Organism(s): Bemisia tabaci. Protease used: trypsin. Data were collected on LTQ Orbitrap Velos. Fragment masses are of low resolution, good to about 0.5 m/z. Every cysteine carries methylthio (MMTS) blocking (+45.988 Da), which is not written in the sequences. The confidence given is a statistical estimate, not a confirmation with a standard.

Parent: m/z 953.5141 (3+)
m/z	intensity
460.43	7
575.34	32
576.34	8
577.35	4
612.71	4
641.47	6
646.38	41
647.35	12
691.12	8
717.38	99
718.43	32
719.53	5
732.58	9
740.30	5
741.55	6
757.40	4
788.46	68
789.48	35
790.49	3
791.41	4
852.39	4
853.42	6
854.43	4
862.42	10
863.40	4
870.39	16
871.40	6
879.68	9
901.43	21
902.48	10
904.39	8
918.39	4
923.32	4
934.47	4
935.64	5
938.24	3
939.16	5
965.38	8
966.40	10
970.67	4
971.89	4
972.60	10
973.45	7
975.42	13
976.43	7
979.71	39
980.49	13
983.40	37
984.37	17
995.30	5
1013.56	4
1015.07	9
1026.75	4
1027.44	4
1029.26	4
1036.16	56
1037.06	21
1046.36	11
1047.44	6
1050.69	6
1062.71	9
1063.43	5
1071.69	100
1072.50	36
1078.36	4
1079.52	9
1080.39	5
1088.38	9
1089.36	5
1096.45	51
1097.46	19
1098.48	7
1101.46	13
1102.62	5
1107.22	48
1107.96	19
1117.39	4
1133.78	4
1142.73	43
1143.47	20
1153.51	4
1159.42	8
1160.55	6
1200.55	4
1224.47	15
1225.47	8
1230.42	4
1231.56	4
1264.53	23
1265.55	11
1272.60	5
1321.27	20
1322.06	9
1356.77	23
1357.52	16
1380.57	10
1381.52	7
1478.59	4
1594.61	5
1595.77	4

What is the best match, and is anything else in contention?
QSANDQLLIIGAGVTLYEALAAADELAK
Probability correct: 0.99

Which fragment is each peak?
  460.43 y4
  575.34 y5
  646.38 y6
  717.38 y7
  788.46 y8
  901.43 y9
  972.60 y10
  1101.46 y11
  995.30 y20++
  1107.96 y22++
  757.40 b7
  870.39 b8
  983.40 b9
  1096.45 b10
  1153.51 b11
  1224.47 b12
  1380.57 b14
  741.55 b15++
  879.68 b17++
  979.71 b19++
  1036.16 b20++
  1071.69 b21++
  1107.22 b22++
  1142.73 b23++
  1321.27 b26++
  852.39 b8-H2O
  965.38 b9-H2O
  966.40 b9-NH3
  1079.52 b10-NH3
  732.58 b15-H2O++
  1062.71 b21-H2O++
  1356.77 b27++ or y27-H2O++
  576.34 y5 iso1
  647.35 y6 iso1
  718.43 y7 iso1
  871.40 b8 iso1
  902.48 y9 iso1
  973.45 y10 iso1
  984.37 b9 iso1
  1080.39 b10-NH3 iso1
  1097.46 b10 iso1
  1102.62 y11 iso1
  1225.47 b12 iso1
  1381.52 b14 iso1

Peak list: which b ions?
b7, b8, b9, b10, b11, b12, b14, b15, b17, b19, b20, b21, b22, b23 and b26.

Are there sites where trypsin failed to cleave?
There are none.

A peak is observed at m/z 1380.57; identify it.
The ion at m/z 1380.57 is b14, corresponding to the first 14 residues (QSANDQLLIIGAGV), charge 1+.